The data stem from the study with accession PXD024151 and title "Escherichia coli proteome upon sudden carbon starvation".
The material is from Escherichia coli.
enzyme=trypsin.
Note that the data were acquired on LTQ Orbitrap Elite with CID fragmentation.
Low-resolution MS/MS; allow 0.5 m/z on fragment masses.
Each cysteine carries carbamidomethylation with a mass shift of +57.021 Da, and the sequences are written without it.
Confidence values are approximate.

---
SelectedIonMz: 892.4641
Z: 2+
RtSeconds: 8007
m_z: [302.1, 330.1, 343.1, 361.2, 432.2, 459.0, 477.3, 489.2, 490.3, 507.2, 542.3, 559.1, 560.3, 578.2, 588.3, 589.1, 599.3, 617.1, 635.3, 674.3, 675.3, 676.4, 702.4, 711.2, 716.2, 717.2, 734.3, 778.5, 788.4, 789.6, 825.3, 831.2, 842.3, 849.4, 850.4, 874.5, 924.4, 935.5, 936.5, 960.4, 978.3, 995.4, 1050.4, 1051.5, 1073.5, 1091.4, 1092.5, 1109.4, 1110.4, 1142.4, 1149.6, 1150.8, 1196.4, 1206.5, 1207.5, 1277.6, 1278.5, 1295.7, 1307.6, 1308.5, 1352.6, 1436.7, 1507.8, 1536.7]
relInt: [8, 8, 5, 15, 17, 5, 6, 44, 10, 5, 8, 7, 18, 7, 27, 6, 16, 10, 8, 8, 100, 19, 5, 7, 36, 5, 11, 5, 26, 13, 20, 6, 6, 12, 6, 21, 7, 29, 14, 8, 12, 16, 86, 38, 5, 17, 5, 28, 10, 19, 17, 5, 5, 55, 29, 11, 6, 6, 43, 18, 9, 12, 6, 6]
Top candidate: EFAETGVDFISVGALTK, probability 99%
Chemical formula: C81H126N18O27; Calculated monoisotopic mass: 1782.9040 Da; Precursor error: +5.4 ppm; Explained intensity: 81%; Bonds covered: 14 of 16; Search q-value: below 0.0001; From protein: Nicotinate-nucleotide pyrophosphorylase [carboxylating] (nadC, P30011); Residues: 269-285
Assigned peaks:
330.1 → b3-H2O
343.1 → y3-H2O
361.2 → y3
432.2 → y4
489.2 → y5
490.3 → y5 M+1
560.3 → b5-H2O
578.2 → b5
588.3 → y6
617.1 → b6-H2O
635.3 → b6
675.3 → y7
676.4 → y7 M+1
716.2 → b7-H2O
734.3 → b7
788.4 → y8
789.6 → y8 M+1
831.2 → b8-H2O
849.4 → b8
850.4 → b8 M+1
935.5 → y9
936.5 → y9 M+1
978.3 → b9-H2O
1050.4 → y10
1051.5 → y10 M+1
1091.4 → b10-H2O
1092.5 → b10-H2O M+1
1109.4 → b10
1110.4 → b10 M+1
1149.6 → y11
1196.4 → b11
1206.5 → y12
1207.5 → y12 M+1
1277.6 → b12-H2O
1295.7 → b12
1307.6 → y13
1308.5 → y13 M+1
1352.6 → b13
1436.7 → y14
1507.8 → y15
1536.7 → b15